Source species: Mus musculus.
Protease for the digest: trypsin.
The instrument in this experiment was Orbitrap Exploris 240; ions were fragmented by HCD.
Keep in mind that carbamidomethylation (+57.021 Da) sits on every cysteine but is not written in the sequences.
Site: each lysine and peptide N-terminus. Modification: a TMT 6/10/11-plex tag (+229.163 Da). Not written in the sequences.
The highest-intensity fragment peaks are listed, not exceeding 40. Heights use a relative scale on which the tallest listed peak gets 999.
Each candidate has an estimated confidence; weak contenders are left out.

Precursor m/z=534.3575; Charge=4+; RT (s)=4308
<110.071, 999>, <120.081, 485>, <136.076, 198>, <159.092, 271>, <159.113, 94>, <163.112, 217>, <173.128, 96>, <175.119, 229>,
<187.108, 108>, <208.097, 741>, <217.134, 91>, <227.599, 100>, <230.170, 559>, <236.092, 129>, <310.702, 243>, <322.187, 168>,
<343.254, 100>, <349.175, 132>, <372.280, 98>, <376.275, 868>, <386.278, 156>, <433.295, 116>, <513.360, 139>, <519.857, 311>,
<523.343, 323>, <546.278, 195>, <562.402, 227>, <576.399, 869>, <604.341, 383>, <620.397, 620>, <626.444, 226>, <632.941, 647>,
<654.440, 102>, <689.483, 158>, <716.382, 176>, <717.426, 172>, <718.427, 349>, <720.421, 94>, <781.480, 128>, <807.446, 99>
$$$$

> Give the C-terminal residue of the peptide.
Lysine [K].

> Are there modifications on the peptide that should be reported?
No modifications to list.

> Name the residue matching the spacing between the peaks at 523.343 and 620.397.
Taking the difference yields 97.054, in agreement with proline (P), residue mass 97.053.

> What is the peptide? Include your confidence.
AKLPLGLLLHPFK (firm)

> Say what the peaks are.
mz,ion
110.071,immonium H
576.399,b7 2+
376.275,y1
632.941,b8 2+
620.397,y3
230.170,whole tag
120.081,immonium F
523.343,y2
519.857,b6 2+
310.702,y3 2+
689.483,b9 2+
386.278,b3 2+

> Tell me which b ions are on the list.
b3, b6, b7, b8 and b9.

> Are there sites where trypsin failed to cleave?
1 altogether: after K2.

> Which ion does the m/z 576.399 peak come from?
m/z 576.399 is labelled b7 2+, which refers to the first 7 residues (AKLPLGL), charge 2+.

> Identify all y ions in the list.
y1, y2 and y3.